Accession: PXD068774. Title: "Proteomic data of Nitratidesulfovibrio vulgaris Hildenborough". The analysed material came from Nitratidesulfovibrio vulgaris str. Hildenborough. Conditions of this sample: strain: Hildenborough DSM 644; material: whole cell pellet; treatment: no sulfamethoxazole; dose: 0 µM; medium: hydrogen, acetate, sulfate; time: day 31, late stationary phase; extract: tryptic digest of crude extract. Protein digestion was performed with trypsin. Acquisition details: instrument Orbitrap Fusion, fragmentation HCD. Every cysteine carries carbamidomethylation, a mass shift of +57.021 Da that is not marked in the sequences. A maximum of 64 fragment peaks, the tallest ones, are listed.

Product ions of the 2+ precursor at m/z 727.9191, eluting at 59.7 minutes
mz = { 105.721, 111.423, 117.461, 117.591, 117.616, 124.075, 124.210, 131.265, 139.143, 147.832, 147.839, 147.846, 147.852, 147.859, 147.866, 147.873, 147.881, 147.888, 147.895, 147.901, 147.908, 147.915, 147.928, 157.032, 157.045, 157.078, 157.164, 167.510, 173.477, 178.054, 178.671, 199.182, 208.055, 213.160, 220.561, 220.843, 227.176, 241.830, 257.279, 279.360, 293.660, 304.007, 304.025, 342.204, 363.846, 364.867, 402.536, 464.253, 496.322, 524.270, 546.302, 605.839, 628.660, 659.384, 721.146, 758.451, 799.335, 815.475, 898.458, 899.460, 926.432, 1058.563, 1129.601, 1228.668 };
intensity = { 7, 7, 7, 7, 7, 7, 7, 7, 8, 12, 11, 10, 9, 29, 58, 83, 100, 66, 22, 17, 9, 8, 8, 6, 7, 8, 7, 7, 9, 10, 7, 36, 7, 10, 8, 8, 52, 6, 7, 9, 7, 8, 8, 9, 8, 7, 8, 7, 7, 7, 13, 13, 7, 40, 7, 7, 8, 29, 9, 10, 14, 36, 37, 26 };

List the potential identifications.
LIVANEGVLSVNAR
Conf.: near certain

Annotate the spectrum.
199.182 a2+, 227.176 b2+, 464.253 y9-NH3++, 546.302 y5+, 605.839 y12-H2O++, 659.384 y6+, 758.451 y7+, 815.475 y8+, 1058.563 y10+, 1129.601 y11+, 1228.668 y12+

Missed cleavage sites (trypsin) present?
Zero missed sites.

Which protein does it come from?
Lipoprotein, putative (DVU_1537, Q72BU7), residues 122 to 135.